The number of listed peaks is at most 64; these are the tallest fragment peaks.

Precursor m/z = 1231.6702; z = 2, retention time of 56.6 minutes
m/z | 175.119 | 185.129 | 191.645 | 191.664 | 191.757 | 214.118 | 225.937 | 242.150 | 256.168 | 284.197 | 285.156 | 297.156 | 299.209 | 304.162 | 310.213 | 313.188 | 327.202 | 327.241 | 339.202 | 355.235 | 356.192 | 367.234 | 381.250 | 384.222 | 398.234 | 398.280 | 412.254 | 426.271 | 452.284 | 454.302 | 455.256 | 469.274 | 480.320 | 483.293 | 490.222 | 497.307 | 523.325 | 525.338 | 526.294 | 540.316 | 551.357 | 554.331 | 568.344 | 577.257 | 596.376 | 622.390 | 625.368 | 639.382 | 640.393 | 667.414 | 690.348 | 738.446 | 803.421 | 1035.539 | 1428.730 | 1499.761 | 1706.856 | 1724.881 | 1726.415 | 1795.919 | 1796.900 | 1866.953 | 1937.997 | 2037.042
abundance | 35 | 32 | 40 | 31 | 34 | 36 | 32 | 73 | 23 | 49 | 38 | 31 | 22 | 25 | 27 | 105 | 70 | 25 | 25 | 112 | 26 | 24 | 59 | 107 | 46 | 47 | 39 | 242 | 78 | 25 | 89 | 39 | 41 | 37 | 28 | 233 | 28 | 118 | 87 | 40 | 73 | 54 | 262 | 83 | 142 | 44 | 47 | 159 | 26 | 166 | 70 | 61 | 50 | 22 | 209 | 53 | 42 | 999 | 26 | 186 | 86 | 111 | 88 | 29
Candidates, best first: {"ALVAAVAAAPQAPLSQAEILSGEER": "99%"}
Modifications: none; Monoisotopic mass: 2461.3177 Da; Precursor error: +3.3 ppm; Intensity explained: 59%; Bond coverage: 16 of 24; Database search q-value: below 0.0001; Observed mass: 2461.326 Da
Explained peaks: y1 (175.119) | b2 (185.129) | int(AAA) (214.118) | int(VAA) (242.150) | b3 (284.197) | int(APQ) (297.156) | y2 (304.162) | int(AAVA) (313.188) | a4 (327.241) | b4 (355.235) | b5 (426.271) | y4 (490.222) | b6 (525.338) | y5 (577.257) | b7 (596.376) | b8 (667.414) | y6 (690.348) | b9 (738.446) | y7 (803.421) | y13 (1428.730) | y14 (1499.761) | y16-H2O (1706.856) | y16 (1724.881) | y17 (1795.919) | y18 (1866.953) | y19 (1937.997) | y20 (2037.042)

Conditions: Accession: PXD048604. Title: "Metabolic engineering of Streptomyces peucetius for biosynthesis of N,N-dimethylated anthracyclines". The sample under study is from Streptomyces peucetius subsp. caesius. Proteins were digested with trypsin. Setup: Q Exactive HF, HCD.